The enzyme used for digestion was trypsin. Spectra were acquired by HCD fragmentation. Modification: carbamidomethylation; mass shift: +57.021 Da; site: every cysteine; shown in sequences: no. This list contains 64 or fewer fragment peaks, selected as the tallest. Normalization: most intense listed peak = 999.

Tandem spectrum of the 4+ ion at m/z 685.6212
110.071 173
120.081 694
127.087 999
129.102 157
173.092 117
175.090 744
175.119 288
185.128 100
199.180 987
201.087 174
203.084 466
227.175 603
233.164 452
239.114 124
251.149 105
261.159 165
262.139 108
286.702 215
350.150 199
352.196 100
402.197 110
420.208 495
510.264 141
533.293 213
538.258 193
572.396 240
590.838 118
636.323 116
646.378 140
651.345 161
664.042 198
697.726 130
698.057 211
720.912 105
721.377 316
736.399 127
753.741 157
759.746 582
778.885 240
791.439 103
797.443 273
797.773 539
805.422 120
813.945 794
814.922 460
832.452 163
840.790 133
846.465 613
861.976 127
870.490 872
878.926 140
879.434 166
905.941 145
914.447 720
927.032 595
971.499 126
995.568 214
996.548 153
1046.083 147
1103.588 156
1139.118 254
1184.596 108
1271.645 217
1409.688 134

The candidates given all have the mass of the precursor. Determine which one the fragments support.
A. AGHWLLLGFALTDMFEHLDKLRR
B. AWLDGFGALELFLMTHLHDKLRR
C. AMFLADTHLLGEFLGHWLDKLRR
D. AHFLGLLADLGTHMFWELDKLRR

C
b and y ion matches: 3 for A, 3 for B, 19 for C and 4 for D.

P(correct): 0.99
Fragment matches:
m/z 175.12: y(1)
m/z 572.40: y(4)
m/z 286.70: y(4)++
m/z 590.84: y(9)++
m/z 720.91: y(11)++
m/z 813.95: y(13)++
m/z 870.49: y(14)++
m/z 927.03: y(15)++
m/z 995.57: y(16)++
m/z 664.04: y(16)+++
m/z 1046.08: y(17)++
m/z 697.73: y(17)+++
m/z 1103.59: y(18)++
m/z 1139.12: y(19)++
m/z 759.75: y(19)+++
m/z 797.44: y(20)+++
m/z 846.47: y(21)+++
m/z 203.08: b(2)
m/z 350.15: b(3)
m/z 805.42: y(13)-NH3++
m/z 861.98: y(14)-NH3++
m/z 175.09: a(2)
m/z 185.13: int(LA)
m/z 199.18: int(LL-CO)
m/z 227.18: int(LL)
m/z 233.16: int(FL-CO)
m/z 239.11: int(TH)
m/z 251.15: int(HL)
m/z 261.16: int(FL)
m/z 352.20: int(THL)
m/z 110.07: H immonium
m/z 120.08: F immonium
m/z 698.06: y(17)+++ iso1
m/z 797.77: y(20)+++ iso1